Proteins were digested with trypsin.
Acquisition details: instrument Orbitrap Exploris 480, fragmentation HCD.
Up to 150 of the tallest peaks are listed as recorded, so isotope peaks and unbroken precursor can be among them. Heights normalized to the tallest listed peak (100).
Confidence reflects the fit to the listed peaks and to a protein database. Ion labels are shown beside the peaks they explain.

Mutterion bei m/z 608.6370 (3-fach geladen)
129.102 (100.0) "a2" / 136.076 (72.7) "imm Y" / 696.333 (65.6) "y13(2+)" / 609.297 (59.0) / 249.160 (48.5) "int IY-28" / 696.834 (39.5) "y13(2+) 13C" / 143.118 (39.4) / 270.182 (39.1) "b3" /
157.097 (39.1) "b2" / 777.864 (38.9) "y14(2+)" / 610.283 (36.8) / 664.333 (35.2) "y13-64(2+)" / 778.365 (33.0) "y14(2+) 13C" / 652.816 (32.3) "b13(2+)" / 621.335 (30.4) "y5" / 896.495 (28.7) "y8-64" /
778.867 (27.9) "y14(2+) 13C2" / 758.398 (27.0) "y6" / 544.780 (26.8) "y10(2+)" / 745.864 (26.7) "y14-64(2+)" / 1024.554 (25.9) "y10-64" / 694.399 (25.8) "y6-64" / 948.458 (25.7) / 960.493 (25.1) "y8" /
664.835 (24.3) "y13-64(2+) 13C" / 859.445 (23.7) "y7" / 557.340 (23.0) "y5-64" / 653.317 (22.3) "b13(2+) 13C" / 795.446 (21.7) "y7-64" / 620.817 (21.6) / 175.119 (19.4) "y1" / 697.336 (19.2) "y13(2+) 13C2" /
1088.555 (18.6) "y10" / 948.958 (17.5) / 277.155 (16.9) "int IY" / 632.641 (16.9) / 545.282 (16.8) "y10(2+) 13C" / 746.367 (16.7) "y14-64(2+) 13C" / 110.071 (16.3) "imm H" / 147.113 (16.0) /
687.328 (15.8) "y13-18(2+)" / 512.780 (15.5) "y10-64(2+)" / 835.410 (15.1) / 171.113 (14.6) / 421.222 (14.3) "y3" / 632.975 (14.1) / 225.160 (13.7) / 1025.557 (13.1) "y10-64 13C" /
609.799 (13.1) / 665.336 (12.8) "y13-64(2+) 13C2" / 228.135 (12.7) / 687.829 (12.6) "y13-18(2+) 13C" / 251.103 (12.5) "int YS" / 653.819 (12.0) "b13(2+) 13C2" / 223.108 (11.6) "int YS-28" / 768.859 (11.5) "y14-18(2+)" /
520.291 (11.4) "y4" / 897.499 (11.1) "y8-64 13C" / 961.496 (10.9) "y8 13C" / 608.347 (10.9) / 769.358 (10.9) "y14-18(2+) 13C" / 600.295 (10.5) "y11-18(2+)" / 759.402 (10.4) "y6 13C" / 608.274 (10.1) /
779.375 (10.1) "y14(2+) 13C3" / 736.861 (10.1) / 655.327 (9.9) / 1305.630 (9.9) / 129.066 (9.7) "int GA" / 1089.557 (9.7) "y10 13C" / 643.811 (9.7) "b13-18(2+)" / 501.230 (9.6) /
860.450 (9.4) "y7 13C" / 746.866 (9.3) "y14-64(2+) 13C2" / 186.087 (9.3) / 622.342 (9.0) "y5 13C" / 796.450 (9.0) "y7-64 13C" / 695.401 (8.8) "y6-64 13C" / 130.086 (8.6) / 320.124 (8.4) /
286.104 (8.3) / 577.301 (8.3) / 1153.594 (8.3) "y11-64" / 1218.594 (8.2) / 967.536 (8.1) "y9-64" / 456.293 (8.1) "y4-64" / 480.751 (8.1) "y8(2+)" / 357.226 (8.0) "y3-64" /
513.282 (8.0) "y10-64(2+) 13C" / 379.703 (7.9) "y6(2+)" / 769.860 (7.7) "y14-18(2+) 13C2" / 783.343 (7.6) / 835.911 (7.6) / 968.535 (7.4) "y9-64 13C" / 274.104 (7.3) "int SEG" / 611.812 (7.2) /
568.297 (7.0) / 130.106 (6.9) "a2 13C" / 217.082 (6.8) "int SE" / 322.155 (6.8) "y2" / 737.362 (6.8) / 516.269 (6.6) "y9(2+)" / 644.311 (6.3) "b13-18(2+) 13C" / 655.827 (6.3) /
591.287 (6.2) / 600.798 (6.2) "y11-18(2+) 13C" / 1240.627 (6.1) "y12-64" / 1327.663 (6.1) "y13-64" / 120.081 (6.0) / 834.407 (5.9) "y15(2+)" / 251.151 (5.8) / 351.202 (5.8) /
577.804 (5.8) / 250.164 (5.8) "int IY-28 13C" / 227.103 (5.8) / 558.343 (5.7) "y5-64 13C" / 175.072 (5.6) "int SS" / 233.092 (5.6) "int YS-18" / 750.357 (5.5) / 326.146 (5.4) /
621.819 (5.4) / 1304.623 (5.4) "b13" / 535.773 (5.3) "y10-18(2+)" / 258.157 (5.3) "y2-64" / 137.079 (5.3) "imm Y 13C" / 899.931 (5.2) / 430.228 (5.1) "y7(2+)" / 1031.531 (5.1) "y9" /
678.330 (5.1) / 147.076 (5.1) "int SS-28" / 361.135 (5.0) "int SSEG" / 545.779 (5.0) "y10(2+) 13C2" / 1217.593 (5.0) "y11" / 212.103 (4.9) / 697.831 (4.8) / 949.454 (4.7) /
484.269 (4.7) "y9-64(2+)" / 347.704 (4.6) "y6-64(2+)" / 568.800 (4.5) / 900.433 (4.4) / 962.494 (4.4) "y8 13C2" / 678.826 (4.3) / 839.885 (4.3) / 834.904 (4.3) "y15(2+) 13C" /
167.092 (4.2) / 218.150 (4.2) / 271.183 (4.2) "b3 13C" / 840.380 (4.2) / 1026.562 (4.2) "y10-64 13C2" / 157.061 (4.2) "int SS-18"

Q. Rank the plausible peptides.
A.
1) GVIYSSEGATTHTVVM[Oxidation]R: 99%

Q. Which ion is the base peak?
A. Ion: a2. m/z: 129.102. Corresponds to the first 2 residues (GV), charge 1+, minus CO.

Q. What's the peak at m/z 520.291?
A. The peak at m/z 520.291 comes from y4, that is, the last 4 residues (VVMR), charge 1+.